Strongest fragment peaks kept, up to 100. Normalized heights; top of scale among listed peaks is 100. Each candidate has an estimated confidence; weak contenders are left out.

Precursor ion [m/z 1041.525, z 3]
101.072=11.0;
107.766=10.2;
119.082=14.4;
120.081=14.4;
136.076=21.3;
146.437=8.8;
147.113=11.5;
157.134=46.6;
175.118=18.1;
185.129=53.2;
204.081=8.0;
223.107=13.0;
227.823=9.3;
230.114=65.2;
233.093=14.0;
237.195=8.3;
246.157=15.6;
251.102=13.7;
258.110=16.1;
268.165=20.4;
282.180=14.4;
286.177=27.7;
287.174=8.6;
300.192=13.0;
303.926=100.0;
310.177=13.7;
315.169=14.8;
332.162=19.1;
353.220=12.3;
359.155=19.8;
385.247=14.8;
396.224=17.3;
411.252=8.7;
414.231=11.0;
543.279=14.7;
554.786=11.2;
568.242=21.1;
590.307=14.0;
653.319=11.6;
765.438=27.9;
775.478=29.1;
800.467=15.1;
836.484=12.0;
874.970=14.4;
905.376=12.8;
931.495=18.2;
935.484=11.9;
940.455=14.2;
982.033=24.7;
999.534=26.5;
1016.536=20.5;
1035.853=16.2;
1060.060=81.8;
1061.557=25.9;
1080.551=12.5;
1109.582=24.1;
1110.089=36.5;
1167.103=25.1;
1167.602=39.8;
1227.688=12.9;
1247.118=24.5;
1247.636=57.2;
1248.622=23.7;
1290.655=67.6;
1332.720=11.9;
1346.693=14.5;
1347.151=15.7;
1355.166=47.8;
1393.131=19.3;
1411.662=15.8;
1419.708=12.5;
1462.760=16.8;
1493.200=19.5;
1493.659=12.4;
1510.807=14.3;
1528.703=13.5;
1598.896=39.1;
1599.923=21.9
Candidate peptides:
- ALTQESC[+57.0215]DVSAVLSQAMEALQDRPVLYK, probability 99%
PTMs: carbamidomethylation on C7
Monoisotopic mass: 3121.5424 Da
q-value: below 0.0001
Protein match: Conserved oligomeric Golgi complex subunit 6 (Cog6, Q8R3I3)
Position in protein: 236-263
What each peak is: [(101.072, "imm(Q)"), (136.076, "imm(Y)"), (147.113, "y1"), (157.134, "a2"), (185.129, "b2"), (268.165, "b3-18"), (282.180, "int VLS-18"), (286.177, "b3"), (300.192, "int VLS"), (310.177, "y2"), (359.155, "int TQE"), (396.224, "b4-18"), (414.231, "b4"), (543.279, "b5"), (775.478, "y6"), (874.970, "y15^2"), (905.376, "b8"), (931.495, "y16^2"), (1016.536, "y18^2"), (1035.853, "precursor-17^3"), (1060.060, "y19^2"), (1109.582, "y20^2"), (1110.089, "y20^2 iso1"), (1167.103, "y21^2"), (1167.602, "y21^2 iso1"), (1247.118, "y22^2"), (1290.655, "y23^2"), (1355.166, "y24^2"), (1462.760, "y12")]

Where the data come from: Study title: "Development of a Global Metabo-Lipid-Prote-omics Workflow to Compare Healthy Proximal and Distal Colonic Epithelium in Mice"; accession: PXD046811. The sample comes from Mus musculus. Conditions of this sample: genotype: wild type; health: healthy. Proteins were proteolysed with trypsin. Fragmentation: HCD; instrument: Q Exactive HF-X.